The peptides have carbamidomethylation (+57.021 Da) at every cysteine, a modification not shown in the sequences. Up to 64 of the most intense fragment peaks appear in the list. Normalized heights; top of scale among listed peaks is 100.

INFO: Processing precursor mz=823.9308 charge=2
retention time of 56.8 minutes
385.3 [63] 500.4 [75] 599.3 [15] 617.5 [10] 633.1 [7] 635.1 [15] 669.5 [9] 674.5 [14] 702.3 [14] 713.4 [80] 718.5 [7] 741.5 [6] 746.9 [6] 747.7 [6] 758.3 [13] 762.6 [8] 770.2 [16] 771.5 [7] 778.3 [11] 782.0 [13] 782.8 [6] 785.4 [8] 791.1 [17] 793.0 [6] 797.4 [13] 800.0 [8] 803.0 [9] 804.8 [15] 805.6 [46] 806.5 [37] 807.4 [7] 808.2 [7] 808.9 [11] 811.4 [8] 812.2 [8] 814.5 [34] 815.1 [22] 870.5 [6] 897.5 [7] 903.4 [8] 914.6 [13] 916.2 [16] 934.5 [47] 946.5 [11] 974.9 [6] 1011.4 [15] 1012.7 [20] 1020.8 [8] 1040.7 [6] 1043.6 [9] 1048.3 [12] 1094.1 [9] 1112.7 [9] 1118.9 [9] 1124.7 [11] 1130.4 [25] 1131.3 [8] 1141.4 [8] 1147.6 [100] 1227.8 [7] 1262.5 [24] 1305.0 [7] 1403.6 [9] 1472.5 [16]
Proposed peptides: {"SGVVYEWLNVDPIR": "99%"}
Modified residues: none
Chemical formula: C76H115N19O22
Precursor mass error: +0.4 ppm
Bond coverage: 5 of 13
What each peak is: [(385.3, "y3"), (500.4, "y4"), (599.3, "y5"), (713.4, "y6"), (771.5, "y13-H2O++"), (814.5, "precursor-H2O++"), (934.5, "b8"), (1147.6, "b10"), (1262.5, "b11"), (1403.6, "y11")]

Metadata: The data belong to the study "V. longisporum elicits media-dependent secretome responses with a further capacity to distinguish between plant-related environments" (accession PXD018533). The analysed material came from Verticillium longisporum. Sample conditions: strain: Vl43; material: culture supernatant (exoproteome); medium: simulated xylem medium; time: 4 days in test medium after 4 days pre-culture. The digesting enzyme was trypsin. Spectra were acquired by CID fragmentation; the instrument was LTQ Orbitrap Velos. Fragment m/z values are accurate only to about 0.5.